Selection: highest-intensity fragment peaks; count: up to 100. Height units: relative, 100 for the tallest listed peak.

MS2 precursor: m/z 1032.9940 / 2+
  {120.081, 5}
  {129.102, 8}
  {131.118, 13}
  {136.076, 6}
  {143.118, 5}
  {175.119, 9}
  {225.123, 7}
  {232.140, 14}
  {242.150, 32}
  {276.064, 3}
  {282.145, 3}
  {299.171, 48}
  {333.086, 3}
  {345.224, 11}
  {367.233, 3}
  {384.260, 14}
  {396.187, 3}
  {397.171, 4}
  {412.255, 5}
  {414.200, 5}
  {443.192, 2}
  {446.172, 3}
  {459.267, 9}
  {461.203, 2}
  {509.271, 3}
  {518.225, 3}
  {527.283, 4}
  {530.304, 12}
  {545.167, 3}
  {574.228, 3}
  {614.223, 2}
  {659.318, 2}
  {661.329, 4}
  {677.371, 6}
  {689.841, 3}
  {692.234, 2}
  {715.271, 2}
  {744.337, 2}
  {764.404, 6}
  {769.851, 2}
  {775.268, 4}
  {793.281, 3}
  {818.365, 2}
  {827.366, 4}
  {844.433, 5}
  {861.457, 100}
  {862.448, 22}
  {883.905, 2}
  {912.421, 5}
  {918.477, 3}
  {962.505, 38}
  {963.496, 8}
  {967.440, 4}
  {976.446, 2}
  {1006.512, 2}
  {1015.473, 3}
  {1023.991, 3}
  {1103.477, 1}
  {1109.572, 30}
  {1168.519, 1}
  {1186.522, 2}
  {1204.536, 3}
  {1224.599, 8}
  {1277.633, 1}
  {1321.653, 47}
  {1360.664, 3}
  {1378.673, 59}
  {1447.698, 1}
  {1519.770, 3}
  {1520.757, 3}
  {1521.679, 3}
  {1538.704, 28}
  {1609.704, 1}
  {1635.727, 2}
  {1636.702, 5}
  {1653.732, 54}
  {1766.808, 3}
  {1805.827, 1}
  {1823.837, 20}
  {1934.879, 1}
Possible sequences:
* LQGIN[Deamidated]C[Carbamidomethyl]GPDFTPSFANLGR, probability 0.99
Modifications: deamidation on N5 and carbamidomethylation on C6
Elemental formula: C90H137N25O29S
Error: -0.0 ppm
Share of listed intensity explained: 85%
Bonds covered: 18 of 18
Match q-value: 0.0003
Protein's organism: Homo sapiens
Residues whose order the peaks leave open: none
Marked peaks:
m/z 175.12: y1
m/z 232.14: y2
m/z 345.22: y3
m/z 459.27: y4
m/z 530.30: y5
m/z 677.37: y6
m/z 764.40: y7
m/z 861.46: y8
m/z 962.51: y9
m/z 1109.57: y10
m/z 1224.60: y11
m/z 1321.65: y12
m/z 661.33: y12^2
m/z 1378.67: y13
m/z 689.84: y13^2
m/z 1538.70: y14
m/z 769.85: y14^2
m/z 1653.73: y15
m/z 827.37: y15^2
m/z 1766.81: y16
m/z 883.91: y16^2
m/z 1823.84: y17
m/z 912.42: y17^2
m/z 976.45: y18^2
m/z 242.15: b2
m/z 299.17: b3
m/z 412.26: b4
m/z 527.28: b5
m/z 744.34: b7
m/z 1103.48: b10
m/z 1204.54: b11
m/z 844.43: y8-NH3
m/z 1360.66: y13-H2O
m/z 1521.68: y14-NH3
m/z 1635.73: y15-H2O
m/z 1636.70: y15-NH3
m/z 818.37: y15-H2O^2
m/z 1805.83: y17-H2O
m/z 1934.88: y18-NH3
m/z 967.44: y18-H2O^2
m/z 225.12: b2-NH3
m/z 282.15: b3-NH3
m/z 509.27: b5-H2O
m/z 1186.52: b11-H2O
m/z 384.26: a4
m/z 1023.99: prec-H2O^2
m/z 276.06: internal N[Deamidated]C[Carbamidomethyl]
m/z 333.09: internal N[Deamidated]C[Carbamidomethyl]G
m/z 414.20: internal QGIN[Deamidated]
m/z 446.17: internal GIN[Deamidated]C[Carbamidomethyl]
m/z 461.20: internal PDFT
m/z 120.08: F immonium

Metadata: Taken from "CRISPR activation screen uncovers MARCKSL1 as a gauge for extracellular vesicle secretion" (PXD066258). Organism(s): Homo sapiens. Digestion: trypsin. Fragmentation | HCD.